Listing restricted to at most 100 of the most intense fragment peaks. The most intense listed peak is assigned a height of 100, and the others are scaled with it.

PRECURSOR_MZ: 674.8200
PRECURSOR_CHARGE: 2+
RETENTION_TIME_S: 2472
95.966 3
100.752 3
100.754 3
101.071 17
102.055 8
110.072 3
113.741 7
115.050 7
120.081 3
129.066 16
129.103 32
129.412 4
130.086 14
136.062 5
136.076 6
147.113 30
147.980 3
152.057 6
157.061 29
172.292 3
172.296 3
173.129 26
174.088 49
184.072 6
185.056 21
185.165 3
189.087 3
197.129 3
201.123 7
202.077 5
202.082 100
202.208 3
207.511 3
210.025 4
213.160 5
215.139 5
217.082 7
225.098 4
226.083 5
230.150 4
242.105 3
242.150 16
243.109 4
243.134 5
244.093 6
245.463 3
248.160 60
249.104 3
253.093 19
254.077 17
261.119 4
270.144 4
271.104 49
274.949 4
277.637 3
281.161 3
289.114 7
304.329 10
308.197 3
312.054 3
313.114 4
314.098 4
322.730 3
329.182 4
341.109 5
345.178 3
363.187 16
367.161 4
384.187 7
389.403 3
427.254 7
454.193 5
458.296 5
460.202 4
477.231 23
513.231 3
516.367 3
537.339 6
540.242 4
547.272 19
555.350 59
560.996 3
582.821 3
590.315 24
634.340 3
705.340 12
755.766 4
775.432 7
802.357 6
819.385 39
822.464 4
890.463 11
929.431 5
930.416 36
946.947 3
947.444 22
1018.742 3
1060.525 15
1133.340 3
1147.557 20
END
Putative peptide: NSSLQNDLNDTK (prob. 99%)
Elemental formula: C53H89N17O24; Calculated monoisotopic mass: 1347.6266 Da; Mass error: -0.9 ppm; Intensity explained: 63%; Bonds covered: 10 of 11; Residues whose order the peaks leave open: N1-S2
Assignments: 147.113: y1; 248.160: y2; 363.187: y3; 477.231: y4; 590.315: y5; 705.340: y6; 819.385: y7; 947.444: y8; 1060.525: y9; 1147.557: y10; 202.082: b2; 289.114: b3; 129.103: y1-18; 130.086: y1-17; 230.150: y2-18; 345.178: y3-18; 460.202: y4-17; 802.357: y7-17; 929.431: y8-18; 930.416: y8-17; 184.072: b2-18; 185.056: b2-17; 271.104: b3-18; 384.187: b4-18; 513.231: b5-17; 174.088: a2; 261.119: a3; 173.129: SL-28 internal; 189.087: DT-28 internal; 201.123: SL internal; 217.082: DT internal; 242.150: LQ internal; 243.109: QN internal; 329.182: SLQ internal; 101.071: imm. Q

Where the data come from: The protease used was trypsin. The data come from Q Exactive.